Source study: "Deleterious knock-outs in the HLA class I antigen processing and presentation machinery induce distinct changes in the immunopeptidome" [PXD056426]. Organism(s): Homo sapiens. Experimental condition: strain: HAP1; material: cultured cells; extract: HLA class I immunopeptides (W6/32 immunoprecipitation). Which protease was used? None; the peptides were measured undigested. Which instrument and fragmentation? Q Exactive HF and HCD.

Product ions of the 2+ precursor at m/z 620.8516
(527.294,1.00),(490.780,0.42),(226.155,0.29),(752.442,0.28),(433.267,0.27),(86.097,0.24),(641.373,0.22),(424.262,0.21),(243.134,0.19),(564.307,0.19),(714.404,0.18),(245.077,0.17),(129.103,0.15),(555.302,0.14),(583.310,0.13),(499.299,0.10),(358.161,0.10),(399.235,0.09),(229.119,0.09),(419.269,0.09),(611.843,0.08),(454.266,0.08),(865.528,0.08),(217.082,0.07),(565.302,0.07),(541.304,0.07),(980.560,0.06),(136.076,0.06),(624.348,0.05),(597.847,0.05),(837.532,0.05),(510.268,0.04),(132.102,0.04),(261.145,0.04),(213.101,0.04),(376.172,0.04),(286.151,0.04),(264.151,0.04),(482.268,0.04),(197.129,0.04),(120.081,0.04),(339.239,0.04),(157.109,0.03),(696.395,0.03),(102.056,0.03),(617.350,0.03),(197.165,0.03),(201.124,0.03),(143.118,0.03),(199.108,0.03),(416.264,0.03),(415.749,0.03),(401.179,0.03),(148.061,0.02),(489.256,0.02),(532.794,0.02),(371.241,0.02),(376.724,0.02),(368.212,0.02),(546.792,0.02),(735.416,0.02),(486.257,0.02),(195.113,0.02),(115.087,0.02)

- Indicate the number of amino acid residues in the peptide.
  10 amino acid residues.

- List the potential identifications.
  RELQPKLDEL
How sure: 99%

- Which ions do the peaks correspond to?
  86.097 is imm. L/I, 102.056 is imm. E, 132.102 is y1, 201.124 is internal-LD-CO, 217.082 is internal-DE-CO, 226.155 is internal-PK, 229.119 is internal-LD, 243.134 is y2-H2O, 245.077 is internal-DE, 261.145 is y2, 286.151 is b2, 339.239 is internal-PKL, 358.161 is y3-H2O, 368.212 is b6-NH3 2+, 371.241 is a3, 376.172 is y3, 376.724 is b6 2+, 399.235 is b3, 424.262 is b7-H2O 2+, 433.267 is b7 2+, 454.266 is internal-PKLD, 482.268 is b8-NH3 2+, 486.257 is internal-KLDE, 489.256 is y4, 490.780 is b8 2+, 499.299 is a4, 510.268 is b4-NH3, 527.294 is b4, 546.792 is b9-NH3 2+, 555.302 is b9 2+, 583.310 is internal-PKLDE, 611.843 is prec-H2O 2+, 617.350 is y5, 624.348 is b5, 696.395 is y6-H2O, 714.404 is y6, 735.416 is b6-NH3, 752.442 is b6, 837.532 is a7, 865.528 is b7, 980.560 is b8

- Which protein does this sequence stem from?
  Golgin subfamily B member 1 (GOLGB1, Q14789), residues 1388 to 1397.

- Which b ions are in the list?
  b2, b3, b4, b5, b6, b7, b8 and b9.

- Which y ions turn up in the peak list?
  y1, y2, y3, y4, y5 and y6.